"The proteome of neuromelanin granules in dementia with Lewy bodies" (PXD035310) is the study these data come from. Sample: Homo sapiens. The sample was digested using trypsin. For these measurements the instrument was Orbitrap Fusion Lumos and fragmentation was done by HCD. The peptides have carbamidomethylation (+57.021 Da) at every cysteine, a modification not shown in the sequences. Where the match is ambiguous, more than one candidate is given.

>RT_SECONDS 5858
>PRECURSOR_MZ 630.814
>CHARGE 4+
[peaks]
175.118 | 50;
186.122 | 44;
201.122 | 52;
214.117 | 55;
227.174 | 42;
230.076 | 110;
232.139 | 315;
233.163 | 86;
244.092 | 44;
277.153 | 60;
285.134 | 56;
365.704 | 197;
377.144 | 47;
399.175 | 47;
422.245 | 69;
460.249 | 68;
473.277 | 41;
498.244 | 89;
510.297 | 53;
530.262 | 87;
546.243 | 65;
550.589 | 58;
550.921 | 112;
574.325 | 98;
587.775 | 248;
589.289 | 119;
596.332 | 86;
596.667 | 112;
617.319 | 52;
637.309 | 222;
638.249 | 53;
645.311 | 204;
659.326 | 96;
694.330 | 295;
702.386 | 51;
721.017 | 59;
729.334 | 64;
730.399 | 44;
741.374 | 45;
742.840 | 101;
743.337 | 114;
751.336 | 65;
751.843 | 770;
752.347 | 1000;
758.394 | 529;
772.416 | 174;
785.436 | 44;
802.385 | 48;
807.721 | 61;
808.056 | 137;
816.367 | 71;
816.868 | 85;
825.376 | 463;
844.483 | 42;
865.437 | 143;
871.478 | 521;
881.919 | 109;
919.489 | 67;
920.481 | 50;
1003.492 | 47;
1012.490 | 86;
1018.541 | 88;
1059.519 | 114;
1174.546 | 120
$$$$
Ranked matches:
1. VNFHFILFN[Deamidated]NVDGHLYELDGR [90%]
2. VNFHFILFNN[Deamidated]VDGHLYELDGR [5%]
The fragments leave the site open.
Mods: deamidation on N9
Calculated mass: 2519.2234 Da
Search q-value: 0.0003
Fragment ions for the first candidate: 175.118 is y1; 232.139 is y2; 460.249 is y4; 589.289 is y5; 752.347 is y6; 865.437 is y7; 1059.519 is y9; 530.262 is y9++; 1174.546 is y10; 587.775 is y10++; 637.309 is y11++; 694.330 is y12++; 751.843 is y13++; 825.376 is y14++; 550.589 is y14+++; 881.919 is y15++; 807.721 is y20+++; 214.117 is b2; 498.244 is b4; 645.311 is b5; 758.394 is b6; 871.478 is b7; 1018.541 is b8; 742.840 is y13-H2O++; 816.367 is y14-H2O++; 816.868 is y14-NH3++; 741.374 is b6-NH3; 186.122 is a2; 617.319 is a5; 730.399 is a6; 227.174 is int(IL); 230.076 is int(N[Deamidated]N); 277.153 is int(LY); 285.134 is int(FH); 377.144 is int(FN[Deamidated]N); 399.175 is int(NFH); 546.243 is int(NFHF); 550.921 is y14+++ isotope; 743.337 is y13-H2O++ isotope; 808.056 is y20+++ isotope